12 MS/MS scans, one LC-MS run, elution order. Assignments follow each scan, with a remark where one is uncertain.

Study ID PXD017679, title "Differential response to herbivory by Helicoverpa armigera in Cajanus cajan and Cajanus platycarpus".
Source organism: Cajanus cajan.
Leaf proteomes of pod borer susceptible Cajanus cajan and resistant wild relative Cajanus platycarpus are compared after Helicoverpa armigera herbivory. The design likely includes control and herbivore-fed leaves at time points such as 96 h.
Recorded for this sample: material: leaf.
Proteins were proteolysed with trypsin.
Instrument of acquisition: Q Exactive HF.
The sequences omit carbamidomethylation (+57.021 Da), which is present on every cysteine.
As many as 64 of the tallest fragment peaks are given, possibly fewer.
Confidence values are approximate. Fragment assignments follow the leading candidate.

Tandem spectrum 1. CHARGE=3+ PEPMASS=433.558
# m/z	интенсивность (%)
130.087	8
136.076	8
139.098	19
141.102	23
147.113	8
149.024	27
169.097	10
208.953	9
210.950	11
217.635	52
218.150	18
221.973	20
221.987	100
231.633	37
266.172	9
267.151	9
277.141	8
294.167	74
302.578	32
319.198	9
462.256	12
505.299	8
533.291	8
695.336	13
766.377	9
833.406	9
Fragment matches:
130.087: y1-NH3
147.113: y1
231.633: y4^2
267.151: y5^2
462.256: y4
533.291: y5
766.377: b6
Best match: FMRMTVADSIK (0.65)
Observed mass: 1297.652 Da

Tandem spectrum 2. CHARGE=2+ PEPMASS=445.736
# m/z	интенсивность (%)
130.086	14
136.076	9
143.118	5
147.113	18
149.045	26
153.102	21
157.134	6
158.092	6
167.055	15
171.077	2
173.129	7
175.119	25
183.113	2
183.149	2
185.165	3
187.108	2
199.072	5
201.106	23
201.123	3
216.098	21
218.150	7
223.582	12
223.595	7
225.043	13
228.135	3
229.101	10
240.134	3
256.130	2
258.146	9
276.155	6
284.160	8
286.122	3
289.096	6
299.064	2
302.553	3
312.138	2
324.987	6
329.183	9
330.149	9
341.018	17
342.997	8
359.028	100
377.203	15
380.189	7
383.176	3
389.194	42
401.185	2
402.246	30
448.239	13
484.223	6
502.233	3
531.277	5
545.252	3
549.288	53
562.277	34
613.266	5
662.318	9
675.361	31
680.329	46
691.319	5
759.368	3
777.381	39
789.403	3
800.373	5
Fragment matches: no ion series assigned
Best match: not identified
Observed mass: 889.457 Da

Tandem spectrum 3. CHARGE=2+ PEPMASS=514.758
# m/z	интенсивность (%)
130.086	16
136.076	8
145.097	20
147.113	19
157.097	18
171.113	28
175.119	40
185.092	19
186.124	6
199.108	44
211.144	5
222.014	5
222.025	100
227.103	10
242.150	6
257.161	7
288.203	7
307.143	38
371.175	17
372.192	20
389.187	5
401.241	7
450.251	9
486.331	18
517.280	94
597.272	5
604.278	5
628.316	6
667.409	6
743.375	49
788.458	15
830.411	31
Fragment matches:
130.086: y1-NH3
147.113: y1
157.097: internal-PS-CO
171.113: a2
185.092: internal-PS
199.108: b2
211.144: internal-PL
227.103: internal-PE
307.143: y2
371.175: internal-PLC
372.192: y6^2
517.280: y4
597.272: internal-PEPLC
628.316: y5-H2O
743.375: y6
830.411: y7
Best match: TPSPEPLCK (0.90)
Modified residues: only the fixed ones; Cleavages seen: 5 of 8; Observed mass: 1027.501 Da; Residues the ladder does not order: T1-P2, P4-E5, P6-L7

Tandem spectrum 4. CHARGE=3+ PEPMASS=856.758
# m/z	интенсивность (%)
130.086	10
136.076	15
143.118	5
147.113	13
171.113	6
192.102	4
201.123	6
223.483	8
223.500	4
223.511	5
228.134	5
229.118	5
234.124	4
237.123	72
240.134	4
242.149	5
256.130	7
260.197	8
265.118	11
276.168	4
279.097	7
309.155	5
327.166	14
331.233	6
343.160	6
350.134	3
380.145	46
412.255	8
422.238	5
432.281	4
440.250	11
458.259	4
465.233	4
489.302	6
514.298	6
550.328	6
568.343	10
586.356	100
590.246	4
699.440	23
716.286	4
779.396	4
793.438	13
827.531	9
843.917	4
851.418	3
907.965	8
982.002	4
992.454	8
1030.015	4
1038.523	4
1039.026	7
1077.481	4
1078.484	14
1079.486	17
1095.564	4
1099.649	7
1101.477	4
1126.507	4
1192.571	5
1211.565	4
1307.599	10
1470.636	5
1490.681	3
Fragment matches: no ion series assigned
Best match: none found
Observed mass: 2567.252 Da

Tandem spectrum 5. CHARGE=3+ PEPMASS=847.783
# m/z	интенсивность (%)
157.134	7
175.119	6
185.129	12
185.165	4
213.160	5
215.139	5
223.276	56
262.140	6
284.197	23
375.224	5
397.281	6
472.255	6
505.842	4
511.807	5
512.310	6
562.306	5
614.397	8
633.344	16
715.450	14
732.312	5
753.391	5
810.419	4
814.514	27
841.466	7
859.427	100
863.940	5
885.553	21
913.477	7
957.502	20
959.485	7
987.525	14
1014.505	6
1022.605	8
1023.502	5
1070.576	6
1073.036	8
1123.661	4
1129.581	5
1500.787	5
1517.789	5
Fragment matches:
157.134: a2
175.119: y1
185.129: b2
185.165: internal-LV-CO
213.160: internal-LV
284.197: b3
397.281: b4
472.255: y4-NH3
753.391: y20^3
859.427: y8
987.525: y9
1014.505: y18-H2O^2
1023.502: y18^2
1073.036: y19^2
1129.581: y20^2
Best match: ALVLVEKTEEVDEVKPSEGSINR (0.90)
Modified residues: none; Cleavages seen: 7 of 22; Observed mass: 2540.327 Da; Residues the ladder does not order: A1-L2, E6-V14, P16-N22

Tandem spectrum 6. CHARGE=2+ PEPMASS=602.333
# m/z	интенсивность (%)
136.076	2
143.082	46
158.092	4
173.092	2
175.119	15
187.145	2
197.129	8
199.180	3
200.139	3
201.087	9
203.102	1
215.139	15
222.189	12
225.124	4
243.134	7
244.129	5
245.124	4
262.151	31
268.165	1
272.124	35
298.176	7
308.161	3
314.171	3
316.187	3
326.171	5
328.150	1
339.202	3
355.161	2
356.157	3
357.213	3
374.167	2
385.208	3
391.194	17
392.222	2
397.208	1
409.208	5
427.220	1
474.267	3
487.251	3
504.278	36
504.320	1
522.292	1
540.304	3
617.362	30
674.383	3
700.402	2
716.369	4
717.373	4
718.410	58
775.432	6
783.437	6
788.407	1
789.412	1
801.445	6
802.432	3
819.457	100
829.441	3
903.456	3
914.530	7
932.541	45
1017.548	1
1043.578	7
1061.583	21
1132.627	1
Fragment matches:
173.092: a2
201.087: b2
244.129: a3
272.124: b3
355.161: b4-H2O
357.213: y3-H2O
801.445: a8
829.441: b8
914.530: y8-H2O
932.541: y8
1132.627: y10
Best match: AEATTNKLVEK (0.35); IGELTSVLESR (0.15)
The fragments do not clearly separate these candidates.
Observed mass: 1202.651 Da

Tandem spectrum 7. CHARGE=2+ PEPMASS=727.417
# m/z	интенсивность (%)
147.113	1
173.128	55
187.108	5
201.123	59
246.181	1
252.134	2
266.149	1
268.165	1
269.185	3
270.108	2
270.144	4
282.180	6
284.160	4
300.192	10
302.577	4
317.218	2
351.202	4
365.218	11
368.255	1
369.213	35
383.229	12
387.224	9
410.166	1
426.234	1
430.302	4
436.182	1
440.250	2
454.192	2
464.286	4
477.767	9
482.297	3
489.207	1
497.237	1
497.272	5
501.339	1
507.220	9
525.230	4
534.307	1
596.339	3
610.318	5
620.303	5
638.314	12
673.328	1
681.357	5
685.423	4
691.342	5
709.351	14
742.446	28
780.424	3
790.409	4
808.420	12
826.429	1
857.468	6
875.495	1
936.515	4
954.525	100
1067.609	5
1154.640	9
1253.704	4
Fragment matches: no ion series assigned
Best match: not identified
Observed mass: 1452.819 Da

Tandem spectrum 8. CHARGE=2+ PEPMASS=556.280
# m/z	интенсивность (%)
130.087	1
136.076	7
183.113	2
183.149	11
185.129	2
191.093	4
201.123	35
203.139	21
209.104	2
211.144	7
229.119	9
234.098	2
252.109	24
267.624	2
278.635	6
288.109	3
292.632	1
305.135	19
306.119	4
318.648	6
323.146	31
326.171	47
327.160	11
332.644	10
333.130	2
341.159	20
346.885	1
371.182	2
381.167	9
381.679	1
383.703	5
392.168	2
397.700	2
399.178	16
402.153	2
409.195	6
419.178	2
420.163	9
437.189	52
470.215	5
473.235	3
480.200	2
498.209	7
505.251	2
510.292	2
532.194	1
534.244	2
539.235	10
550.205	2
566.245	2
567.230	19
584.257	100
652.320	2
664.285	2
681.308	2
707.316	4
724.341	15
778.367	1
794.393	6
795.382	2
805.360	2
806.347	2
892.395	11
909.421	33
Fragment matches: no ion series assigned
Best match: no reliable match
Observed mass: 1110.545 Da

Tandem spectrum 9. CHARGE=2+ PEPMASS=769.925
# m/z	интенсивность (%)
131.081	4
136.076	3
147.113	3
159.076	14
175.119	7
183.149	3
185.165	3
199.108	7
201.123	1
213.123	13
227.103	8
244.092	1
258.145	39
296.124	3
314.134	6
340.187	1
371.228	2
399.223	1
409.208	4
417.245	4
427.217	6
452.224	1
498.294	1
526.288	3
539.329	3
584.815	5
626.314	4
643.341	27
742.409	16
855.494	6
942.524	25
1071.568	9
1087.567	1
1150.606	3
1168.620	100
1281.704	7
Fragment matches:
136.076: imm Y
175.119: y1
258.145: b2
371.228: b3
584.815: y11^2
742.409: b8
1150.606: y11-H2O
1168.620: y11
1281.704: y12
Best match: EKLLGSGGFGRVYR (0.65)
Observed mass: 1537.835 Da

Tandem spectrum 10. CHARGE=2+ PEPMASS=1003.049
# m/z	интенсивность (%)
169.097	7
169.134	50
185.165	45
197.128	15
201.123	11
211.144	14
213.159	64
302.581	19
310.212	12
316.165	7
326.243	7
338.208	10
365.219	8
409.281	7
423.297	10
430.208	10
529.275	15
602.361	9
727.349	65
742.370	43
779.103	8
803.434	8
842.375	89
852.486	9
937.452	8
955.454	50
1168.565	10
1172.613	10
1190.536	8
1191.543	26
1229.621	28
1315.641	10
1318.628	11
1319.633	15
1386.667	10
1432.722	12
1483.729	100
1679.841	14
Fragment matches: no ion series assigned
Best match: no confident match
Observed mass: 2004.083 Da

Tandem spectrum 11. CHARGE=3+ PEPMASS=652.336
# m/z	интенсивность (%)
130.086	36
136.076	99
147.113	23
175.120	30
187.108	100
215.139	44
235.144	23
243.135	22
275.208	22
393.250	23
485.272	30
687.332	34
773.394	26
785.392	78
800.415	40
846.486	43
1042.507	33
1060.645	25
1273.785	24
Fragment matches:
130.086: y1-NH3
147.113: y1
187.108: a2
215.139: internal-LE-CO
243.135: internal-LE
393.250: y3
485.272: internal-KDQL
687.332: b6
800.415: b7
1042.507: y8
Best match: DVTKDQLLEQMNFFVK (0.90)
Modified residues: none; Cleavages seen: 5 of 15; Observed mass: 1953.986 Da; Residues the ladder does not order: D1-Q6, E9-F13, F14-V15

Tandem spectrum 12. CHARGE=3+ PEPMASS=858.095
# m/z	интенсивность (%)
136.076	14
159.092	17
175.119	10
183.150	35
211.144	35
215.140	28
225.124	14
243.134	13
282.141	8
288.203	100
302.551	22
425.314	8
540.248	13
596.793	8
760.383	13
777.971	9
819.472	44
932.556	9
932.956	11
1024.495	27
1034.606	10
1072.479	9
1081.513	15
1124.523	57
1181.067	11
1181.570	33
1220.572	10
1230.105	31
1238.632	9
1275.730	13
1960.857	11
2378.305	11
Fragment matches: no ion series assigned
Best match: unidentified
Observed mass: 2571.263 Da